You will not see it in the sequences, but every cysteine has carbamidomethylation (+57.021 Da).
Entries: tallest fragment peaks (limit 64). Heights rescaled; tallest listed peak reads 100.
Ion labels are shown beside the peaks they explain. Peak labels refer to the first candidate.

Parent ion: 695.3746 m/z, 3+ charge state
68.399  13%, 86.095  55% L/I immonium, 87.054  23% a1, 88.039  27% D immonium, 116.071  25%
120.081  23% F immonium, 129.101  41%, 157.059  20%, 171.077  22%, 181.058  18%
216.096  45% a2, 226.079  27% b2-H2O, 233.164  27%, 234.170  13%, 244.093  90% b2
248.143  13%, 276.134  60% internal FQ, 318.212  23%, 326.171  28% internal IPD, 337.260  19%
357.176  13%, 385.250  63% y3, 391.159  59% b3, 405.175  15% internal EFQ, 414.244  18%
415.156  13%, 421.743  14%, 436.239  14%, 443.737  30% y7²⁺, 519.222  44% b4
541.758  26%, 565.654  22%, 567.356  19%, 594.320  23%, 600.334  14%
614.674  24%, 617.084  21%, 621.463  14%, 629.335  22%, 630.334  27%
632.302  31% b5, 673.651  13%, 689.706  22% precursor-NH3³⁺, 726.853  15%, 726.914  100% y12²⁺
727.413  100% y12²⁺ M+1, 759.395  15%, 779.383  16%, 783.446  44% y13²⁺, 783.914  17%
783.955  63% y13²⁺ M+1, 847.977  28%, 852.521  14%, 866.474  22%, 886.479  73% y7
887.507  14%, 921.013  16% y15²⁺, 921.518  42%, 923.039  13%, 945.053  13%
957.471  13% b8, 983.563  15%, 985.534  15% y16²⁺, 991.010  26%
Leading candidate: NEFQIPDLKIPEFQLPR (99%)
Theoretical neutral mass: 2083.1102 Da; Mass error: -4.0 ppm; Stretches of unproven order: P6-L8, K9-I10, P11-Q14, L15-R17

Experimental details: Proteolytic enzyme: trypsin. Fragmentation was carried out by CID.